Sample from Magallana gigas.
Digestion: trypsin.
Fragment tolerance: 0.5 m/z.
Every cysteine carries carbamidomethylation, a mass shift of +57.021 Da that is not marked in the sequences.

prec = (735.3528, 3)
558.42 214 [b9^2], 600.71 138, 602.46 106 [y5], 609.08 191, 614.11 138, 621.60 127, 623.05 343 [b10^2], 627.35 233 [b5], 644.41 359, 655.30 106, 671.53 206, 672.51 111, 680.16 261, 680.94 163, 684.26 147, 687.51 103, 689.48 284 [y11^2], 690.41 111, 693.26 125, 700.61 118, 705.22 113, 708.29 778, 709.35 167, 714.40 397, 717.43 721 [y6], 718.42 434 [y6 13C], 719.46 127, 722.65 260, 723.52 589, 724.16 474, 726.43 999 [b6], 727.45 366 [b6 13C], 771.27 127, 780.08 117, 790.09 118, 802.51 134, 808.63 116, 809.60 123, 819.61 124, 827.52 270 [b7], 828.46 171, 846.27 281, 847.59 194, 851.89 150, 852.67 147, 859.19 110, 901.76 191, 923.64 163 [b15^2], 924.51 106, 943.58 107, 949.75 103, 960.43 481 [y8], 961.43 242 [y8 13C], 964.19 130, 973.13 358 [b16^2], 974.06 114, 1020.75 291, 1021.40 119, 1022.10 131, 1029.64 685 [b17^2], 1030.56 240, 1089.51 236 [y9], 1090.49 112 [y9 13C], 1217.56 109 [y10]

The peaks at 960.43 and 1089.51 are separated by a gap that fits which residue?
Observed 129.08, residue mass 129.04, matched to glutamate (E).

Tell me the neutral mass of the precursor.
2203.037 Da, found by subtracting 1.00728 from the m/z and multiplying the difference by 3.

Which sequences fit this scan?
LRDIEVTCQENEDNEVIK (0.99)

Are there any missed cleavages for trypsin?
Missed after R2; count 1.